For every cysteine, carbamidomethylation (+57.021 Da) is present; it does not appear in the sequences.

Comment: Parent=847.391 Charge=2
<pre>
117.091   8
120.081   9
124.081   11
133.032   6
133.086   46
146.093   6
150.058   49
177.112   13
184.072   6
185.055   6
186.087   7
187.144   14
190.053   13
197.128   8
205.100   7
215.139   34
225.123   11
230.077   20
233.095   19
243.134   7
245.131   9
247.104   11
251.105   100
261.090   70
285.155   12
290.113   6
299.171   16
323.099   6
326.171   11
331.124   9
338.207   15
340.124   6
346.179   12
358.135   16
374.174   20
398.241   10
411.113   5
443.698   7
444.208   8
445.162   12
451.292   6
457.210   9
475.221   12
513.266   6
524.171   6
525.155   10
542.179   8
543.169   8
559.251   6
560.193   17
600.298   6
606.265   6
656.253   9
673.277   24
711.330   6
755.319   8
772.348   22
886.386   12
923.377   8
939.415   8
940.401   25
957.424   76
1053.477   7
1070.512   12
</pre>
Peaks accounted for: 150.058 y1, 186.087 internal-NA, 187.144 internal-LT-28, 197.128 internal-LT-18, 215.139 internal-LT, 225.123 internal-EL-18, 230.077 b2, 233.095 y2-18, 243.134 internal-EL, 245.131 internal-IM, 251.105 y2, 261.090 internal-ME, 285.155 internal-VNA, 299.171 internal-NAI, 331.124 internal-N[+0.9840]QS, 340.124 b3-18, 346.179 y3-18, 358.135 b3, 374.174 internal-IME, 398.241 internal-IVNA, 444.208 internal-QSDI, 445.162 b4, 475.221 y4-18, 542.179 b5-18, 543.169 b5-17, 560.193 b5, 606.265 y5-18, 656.253 b6-17, 673.277 b6, 755.319 b7-17, 772.348 b7, 886.386 b8, 939.415 b9-18, 940.401 b9-17, 957.424 b9, 1053.477 b10-17, 1070.512 b10
Peptide call: NN[+0.9840]QSDIVNAIMELTM 90%; N[+0.9840]NQSDIVNAIMELTM 5%
Localization is not certain.
Modified residues: deamidation on N2; Intensity explained: 74%; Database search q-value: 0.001; Measured neutral mass: 1692.767 Da

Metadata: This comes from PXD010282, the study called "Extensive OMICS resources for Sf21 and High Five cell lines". Organisms in this study: Spodoptera frugiperda and Trichoplusia ni. The sample: strain: Sf21; material: cells; extract: tryptic peptides, high pH reversed-phase prefractionated; method: MaxQuant Andromeda peak list, HCD FTMS. Digest: trypsin. Charge deconvolution was applied to those fragments whose charge was readable.